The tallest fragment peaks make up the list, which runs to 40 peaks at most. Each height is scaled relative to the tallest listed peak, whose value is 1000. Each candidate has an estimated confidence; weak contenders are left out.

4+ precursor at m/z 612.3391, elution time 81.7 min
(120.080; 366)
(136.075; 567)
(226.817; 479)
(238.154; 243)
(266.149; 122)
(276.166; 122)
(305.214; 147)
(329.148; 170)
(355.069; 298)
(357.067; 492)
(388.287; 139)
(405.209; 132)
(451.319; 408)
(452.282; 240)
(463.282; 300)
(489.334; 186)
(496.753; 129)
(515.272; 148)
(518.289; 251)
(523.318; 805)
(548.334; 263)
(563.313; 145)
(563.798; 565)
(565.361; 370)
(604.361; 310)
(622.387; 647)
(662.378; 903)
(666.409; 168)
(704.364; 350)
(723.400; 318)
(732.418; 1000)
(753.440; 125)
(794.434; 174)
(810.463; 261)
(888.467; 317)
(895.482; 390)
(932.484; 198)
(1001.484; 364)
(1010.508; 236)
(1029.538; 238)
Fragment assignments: 451.32 y1, 565.36 y2, 666.41 y3, 753.44 y4, 810.46 y5, 452.28 b1, 523.32 b2, 622.39 b3, 794.43 b5, 1010.51 b7, 548.33 y2-17, 120.08 immonium F, 305.21 cleaved tag
Likeliest peptide: (tmtpro)-FAVN(deam)GSEVSVIDLGSTNK(tmtpro) (high)
Error: +1.0 ppm | Protein match: diguanylate cyclase (Bd0742, Q6MPU8) | Taxon: Bdellovibrio bacteriovorus | Precursor neutral mass: 2445.327 Da | Residues whose order the peaks leave open: N4-G5, S6-E7, V8-L13

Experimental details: Proteins were proteolysed with trypsin. MS/MS acquired on Orbitrap Fusion Lumos.